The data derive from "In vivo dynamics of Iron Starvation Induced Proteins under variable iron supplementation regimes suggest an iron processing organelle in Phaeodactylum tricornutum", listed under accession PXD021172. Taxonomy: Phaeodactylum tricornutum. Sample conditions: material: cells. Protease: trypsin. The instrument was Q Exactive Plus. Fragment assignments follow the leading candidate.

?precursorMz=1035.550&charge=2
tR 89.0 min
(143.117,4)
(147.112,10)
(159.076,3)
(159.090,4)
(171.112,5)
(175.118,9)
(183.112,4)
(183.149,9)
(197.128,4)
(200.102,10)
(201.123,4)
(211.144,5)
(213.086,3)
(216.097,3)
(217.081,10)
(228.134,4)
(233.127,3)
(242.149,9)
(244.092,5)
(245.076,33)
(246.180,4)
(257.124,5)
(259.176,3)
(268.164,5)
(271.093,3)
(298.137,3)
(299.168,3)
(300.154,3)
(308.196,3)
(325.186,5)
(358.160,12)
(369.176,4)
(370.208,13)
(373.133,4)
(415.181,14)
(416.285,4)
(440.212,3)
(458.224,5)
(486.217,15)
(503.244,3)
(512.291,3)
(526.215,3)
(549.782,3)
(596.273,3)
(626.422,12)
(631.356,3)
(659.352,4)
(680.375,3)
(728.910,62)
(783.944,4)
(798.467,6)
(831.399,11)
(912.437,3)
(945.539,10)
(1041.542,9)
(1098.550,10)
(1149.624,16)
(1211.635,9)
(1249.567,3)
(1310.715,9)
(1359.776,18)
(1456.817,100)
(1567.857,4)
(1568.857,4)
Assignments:
* 147.112 = y(1)
* 246.180 = y(2)
* 416.285 = y(4)
* 626.422 = y(6)
* 798.467 = y(7)
* 945.539 = y(8)
* 1149.624 = y(10)
* 1456.817 = y(13)
* 728.910 = y(13)(2+)
* 245.076 = b(2)
* 358.160 = b(3)
* 415.181 = b(4)
* 486.217 = b(5)
* 1567.857 = y(14)-NH3
* 217.081 = a(2)
* 458.224 = a(5)
* 143.117 = int LG-CO
* 171.112 = int LG
* 183.149 = int PL-CO
* 200.102 = int AQ
* 211.144 = int PL
* 242.149 = int LGA
* 257.124 = int GAQ
* 268.164 = int PLG
* 300.154 = int ELG
* 308.196 = int PPL
* 370.208 = int LGAQ
* 440.212 = int D[+57.0215]PLG
* 659.352 = int PPLGFF
* 1568.857 = y(14)-NH3 M+1
Peptide: DELGAQPPLGFFD[+57.0215]PLGLVK
Estimated probability: 90%
PTMs: carbamidomethylation on D13
Formula: C97H148N22O28
Explained intensity: 70%
Cleavages seen: 12 of 18
Stretches of unproven order: D1-E2, P7-L9, G10-F11, P14-L15, G16-L17